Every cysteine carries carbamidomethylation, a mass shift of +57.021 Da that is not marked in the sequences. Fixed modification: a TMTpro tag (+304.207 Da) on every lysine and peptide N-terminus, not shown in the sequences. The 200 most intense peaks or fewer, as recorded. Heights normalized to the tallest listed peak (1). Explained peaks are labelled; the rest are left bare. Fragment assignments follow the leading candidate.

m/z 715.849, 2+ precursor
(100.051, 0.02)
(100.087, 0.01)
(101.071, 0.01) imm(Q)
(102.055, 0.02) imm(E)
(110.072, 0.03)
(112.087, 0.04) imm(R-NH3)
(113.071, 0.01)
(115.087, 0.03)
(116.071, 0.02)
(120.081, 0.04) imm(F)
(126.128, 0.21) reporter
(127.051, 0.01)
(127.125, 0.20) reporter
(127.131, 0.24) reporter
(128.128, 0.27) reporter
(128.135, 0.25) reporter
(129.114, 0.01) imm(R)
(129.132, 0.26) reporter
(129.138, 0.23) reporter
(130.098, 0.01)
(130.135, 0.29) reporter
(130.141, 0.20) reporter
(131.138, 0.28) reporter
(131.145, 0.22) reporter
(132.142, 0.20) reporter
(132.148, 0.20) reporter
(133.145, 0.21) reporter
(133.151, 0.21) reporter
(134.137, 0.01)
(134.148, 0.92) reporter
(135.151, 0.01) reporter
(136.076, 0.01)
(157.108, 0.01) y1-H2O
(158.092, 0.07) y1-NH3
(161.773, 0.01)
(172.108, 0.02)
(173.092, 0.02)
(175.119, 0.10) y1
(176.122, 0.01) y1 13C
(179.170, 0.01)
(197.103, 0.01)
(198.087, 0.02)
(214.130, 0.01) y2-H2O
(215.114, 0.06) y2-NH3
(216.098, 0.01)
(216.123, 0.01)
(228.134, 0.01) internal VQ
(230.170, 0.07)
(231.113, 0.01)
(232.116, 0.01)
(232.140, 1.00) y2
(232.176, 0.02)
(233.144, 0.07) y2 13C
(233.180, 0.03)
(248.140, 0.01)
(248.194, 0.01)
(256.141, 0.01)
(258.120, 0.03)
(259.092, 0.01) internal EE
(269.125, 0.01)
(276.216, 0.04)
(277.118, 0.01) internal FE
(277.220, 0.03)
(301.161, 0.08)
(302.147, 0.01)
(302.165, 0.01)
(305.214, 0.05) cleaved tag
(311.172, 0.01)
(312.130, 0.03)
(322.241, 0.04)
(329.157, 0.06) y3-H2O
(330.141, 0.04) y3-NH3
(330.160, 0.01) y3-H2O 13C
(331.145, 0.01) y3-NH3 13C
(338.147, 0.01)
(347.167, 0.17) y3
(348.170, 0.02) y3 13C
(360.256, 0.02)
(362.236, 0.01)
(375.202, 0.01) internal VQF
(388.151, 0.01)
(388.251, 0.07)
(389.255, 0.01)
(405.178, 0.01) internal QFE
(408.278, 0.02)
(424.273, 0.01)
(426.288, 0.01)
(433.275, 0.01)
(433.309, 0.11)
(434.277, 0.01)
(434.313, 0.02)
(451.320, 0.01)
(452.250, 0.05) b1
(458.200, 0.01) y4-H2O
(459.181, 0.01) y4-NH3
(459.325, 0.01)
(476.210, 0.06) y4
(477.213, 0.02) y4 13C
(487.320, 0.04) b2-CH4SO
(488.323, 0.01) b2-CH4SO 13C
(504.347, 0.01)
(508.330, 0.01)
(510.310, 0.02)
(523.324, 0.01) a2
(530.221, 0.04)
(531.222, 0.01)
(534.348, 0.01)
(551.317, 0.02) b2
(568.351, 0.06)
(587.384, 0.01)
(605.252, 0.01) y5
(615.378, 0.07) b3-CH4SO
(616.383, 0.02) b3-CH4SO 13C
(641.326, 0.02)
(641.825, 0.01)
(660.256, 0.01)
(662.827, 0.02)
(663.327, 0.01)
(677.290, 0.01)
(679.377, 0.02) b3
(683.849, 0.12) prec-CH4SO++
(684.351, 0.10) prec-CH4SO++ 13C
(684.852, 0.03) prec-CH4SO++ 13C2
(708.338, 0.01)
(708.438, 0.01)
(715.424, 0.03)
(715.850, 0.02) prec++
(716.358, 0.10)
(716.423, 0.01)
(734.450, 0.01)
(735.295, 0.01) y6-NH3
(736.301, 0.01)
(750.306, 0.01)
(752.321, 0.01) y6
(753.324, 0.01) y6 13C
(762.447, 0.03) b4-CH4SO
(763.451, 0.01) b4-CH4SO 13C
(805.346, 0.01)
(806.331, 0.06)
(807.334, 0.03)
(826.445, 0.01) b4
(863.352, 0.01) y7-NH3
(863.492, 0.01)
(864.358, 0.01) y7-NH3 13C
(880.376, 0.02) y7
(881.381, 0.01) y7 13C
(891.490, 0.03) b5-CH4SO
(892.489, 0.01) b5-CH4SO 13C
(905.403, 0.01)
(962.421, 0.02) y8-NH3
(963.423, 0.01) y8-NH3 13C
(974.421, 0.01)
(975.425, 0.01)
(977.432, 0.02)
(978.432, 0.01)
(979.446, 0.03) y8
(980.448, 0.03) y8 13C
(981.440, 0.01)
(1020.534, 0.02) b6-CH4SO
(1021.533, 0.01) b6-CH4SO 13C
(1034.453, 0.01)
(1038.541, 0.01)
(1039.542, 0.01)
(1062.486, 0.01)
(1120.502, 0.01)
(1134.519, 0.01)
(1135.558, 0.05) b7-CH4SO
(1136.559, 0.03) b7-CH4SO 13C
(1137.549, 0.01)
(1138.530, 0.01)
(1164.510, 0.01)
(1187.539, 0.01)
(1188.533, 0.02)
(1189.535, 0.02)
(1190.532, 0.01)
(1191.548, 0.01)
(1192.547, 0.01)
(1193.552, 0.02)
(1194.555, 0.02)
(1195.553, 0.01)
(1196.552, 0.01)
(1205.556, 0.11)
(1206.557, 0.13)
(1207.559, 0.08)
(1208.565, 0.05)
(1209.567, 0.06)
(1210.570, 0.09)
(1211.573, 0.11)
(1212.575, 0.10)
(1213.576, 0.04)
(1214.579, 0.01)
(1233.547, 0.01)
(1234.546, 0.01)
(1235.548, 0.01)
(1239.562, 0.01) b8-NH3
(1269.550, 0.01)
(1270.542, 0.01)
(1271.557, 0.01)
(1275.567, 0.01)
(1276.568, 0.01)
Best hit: M[+15.9949]VQFEEN[+0.9840]GR, probability 0.99
Mods: oxidation on M1 and deamidation on N7
Molecular formula: C54[13C]7H96N14[15N]2O21S
Theoretical neutral mass: 1429.6832 Da
Backbone bonds with an ion: 8 of 8
From protein: T-complex protein 1 subunit gamma (CCT3, P49368)
Neutral mass: 1429.683 Da

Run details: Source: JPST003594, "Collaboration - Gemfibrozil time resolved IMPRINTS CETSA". Biological source: Homo sapiens. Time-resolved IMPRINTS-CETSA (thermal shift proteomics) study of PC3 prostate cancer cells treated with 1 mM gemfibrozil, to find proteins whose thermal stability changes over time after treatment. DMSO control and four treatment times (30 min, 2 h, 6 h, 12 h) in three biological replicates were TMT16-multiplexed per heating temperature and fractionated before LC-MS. Sample conditions: strain: PC3; fraction: 5. Digestion: trypsin. For these measurements the instrument was Q Exactive and fragmentation was done by HCD.